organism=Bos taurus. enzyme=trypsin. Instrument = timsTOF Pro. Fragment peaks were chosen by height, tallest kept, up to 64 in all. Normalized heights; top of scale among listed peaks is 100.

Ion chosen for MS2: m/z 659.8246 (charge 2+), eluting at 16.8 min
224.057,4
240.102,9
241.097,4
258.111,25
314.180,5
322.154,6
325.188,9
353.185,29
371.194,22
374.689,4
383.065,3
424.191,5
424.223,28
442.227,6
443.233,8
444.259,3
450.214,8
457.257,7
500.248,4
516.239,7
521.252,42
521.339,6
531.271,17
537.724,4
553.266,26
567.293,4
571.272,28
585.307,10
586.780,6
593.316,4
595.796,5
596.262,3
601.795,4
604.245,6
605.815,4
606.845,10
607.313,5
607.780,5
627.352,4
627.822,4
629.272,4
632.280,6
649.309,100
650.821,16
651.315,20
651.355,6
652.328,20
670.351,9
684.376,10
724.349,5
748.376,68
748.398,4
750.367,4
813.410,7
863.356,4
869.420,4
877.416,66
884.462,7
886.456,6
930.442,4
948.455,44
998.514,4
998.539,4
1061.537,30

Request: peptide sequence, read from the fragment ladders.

Precursor (2+) at m/z 659.8246: neutral mass 1317.635 Da.

y-ion series, C-terminus onward, starting at 19.018 (water plus a proton):
y2 322.154: +303.136 = a gap that could be M(+15.99) + R
y3 450.214: +128.060 = Q
y4 521.252: +71.038 = A
y5 649.309: +128.057 = Q
y6 748.376: +99.067 = V
y7 877.416: +129.040 = E
y8 948.455: +71.039 = A
y9 1061.537: +113.082 = L/I
The gap from the last y ion to the whole peptide (MH+) is 257.10, which corresponds to a gap that could be A + W, or E + Q

b fragments, read from the N-terminus, starting with one proton (1.007):
b2 258.111: +257.104 = a gap that could be A + W, or E + Q
b3 371.194: +113.083 = L/I
b4 442.227: +71.033 = A
b5 571.272: +129.045 = E
b6 670.351: +99.079 = V

That gives [gap 257.104]LAEVQAQ[gap 303.136]; these steps do not settle the rest. Any L could be I.

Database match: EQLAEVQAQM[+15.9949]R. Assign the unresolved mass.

EQ weighs 257.101, for the gap of 257.104.
M[+15.9949]R weighs 303.137, for the gap of 303.136.
Whole peptide: calculated 1317.635 Da, measured 1317.635.

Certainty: very strong, 99%
Fragment matches: 240.10 is b_2-H2O | 258.11 is b_2 | 322.15 is y_2 | 353.19 is b_3-H2O | 371.19 is b_3 | 374.69 is y_6^2 | 424.22 is b_4-H2O | 442.23 is b_4 | 450.21 is y_3 | 521.25 is y_4 | 531.27 is y_9^2 | 553.27 is b_5-H2O | 571.27 is b_5 | 585.31 is y_5-CH4SO | 586.78 is y_10-NH3^2 | 627.82 is prec-CH4SO^2 | 632.28 is y_5-NH3 | 649.31 is y_5 | 650.82 is prec-H2O^2 | 651.32 is prec-NH3^2 | 652.33 is b_6-H2O | 670.35 is b_6 | 684.38 is y_6-CH4SO | 748.38 is y_6 | 869.42 is b_8 | 877.42 is y_7 | 884.46 is y_8-CH4SO | 930.44 is y_8-H2O | 948.46 is y_8 | 1061.54 is y_9